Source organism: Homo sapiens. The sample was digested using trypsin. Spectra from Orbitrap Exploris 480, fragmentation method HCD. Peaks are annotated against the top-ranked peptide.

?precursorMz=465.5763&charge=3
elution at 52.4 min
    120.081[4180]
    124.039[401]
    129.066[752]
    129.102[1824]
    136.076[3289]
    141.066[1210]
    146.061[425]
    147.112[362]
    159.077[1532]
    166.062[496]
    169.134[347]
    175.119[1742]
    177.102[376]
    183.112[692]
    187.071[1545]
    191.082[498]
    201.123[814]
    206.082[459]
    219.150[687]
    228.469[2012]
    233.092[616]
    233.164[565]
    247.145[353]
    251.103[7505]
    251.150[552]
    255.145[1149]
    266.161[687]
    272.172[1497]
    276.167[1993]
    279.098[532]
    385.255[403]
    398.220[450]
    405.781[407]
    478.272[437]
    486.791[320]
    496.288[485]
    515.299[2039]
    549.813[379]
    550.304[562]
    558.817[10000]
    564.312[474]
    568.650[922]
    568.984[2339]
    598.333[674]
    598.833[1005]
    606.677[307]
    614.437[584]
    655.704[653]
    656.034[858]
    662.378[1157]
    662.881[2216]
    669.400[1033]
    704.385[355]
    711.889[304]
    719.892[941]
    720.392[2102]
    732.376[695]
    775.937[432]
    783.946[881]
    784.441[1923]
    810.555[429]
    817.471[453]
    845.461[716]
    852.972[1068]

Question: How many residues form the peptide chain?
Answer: Residues: 12.

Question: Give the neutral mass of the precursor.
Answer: 1393.707 Da = 3 × (m/z − 1.00728).

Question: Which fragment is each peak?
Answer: 175.119 -> y1+ +R | 272.172 -> y2+ +P | 385.255 -> y3+ +I | 669.400 -> y6+ +GNI | 486.791 -> y8++ +FR | 515.299 -> y9++ +G | 558.817 -> y10++ +S | 279.098 -> b2+ +DY | 255.145 -> y2-NH3+ | 478.272 -> y8-NH3++ | 549.813 -> y10-H2O++ | 550.304 -> y10-NH3++ | 251.103 -> a2+ | 120.081 -> imm F | 136.076 -> imm Y

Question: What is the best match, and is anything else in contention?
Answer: DYSGFRGNIIPR
Probability correct: 99%
Alternatives: none

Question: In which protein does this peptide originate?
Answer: La-related protein 4 (LARP4, Q71RC2), residues 675 to 686.

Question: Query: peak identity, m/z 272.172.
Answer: Peak at m/z 272.172, assigned y2+: the last 2 residues (PR), charge 1+.

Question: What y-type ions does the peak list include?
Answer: y1, y2, y3, y6, y8, y9 and y10.